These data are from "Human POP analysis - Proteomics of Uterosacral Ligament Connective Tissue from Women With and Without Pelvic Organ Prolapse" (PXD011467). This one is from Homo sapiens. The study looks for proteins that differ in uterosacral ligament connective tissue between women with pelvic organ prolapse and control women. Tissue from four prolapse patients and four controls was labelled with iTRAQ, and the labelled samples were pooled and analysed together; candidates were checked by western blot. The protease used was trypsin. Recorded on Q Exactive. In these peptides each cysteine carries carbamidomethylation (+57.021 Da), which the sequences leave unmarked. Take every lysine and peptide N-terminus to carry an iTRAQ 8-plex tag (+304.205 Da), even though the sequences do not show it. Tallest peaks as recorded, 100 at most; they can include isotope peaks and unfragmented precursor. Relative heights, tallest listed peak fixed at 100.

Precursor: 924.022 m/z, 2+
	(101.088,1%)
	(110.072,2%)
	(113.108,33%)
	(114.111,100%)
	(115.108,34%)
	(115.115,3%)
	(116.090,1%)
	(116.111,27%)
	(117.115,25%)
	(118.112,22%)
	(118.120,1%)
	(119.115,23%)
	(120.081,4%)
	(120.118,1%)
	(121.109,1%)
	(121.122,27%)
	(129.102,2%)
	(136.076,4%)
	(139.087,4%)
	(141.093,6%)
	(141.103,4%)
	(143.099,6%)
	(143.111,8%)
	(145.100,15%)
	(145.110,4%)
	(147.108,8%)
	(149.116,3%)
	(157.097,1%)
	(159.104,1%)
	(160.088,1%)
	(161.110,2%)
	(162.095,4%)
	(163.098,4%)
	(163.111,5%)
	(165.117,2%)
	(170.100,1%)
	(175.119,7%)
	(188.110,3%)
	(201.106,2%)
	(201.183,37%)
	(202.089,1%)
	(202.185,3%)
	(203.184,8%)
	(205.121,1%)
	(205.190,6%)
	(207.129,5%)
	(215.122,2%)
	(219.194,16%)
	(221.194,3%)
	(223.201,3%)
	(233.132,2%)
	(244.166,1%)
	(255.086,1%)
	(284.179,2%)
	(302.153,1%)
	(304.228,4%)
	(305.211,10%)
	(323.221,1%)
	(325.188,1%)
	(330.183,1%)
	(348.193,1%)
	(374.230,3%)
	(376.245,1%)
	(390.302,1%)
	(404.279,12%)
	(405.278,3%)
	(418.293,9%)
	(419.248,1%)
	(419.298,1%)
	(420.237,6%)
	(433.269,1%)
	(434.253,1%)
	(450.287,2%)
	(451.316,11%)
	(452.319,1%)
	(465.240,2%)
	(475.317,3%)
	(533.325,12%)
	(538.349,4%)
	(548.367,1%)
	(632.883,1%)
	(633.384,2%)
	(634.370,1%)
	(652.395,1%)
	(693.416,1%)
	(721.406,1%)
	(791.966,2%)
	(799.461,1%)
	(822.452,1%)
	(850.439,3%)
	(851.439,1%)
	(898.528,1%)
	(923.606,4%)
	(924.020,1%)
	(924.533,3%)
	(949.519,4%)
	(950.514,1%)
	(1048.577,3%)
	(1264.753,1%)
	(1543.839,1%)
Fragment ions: reporter ion 113.11, reporter ion 114.11, reporter ion 115.11, reporter ion 115.12, reporter ion 116.11, reporter ion 117.12, reporter ion 118.11, reporter ion 118.12, reporter ion 119.12, reporter ion 120.12, reporter ion 121.11, reporter ion 121.12, cleaved tag 305.21, a1 390.30, b1 418.29, b1 M+1 419.30, y1 451.32, y1 M+1 452.32, b2 533.33, y2 538.35, b3 634.37, y3 652.40, b4 721.41, y4 799.46, a5 822.45, b5 850.44, b5 M+1 851.44, y5 898.53, precursor²⁺ 924.02, b6 949.52, b6 M+1 950.51, b7 1048.58
Top hit: LDTSEVVFNSK [very strong, 99%]
Calculated mass: 1846.0298 Da
Share of listed intensity explained: 58%
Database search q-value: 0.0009
From protein: Galectin-7 (LGALS7, P47929)
Order taken from the database: none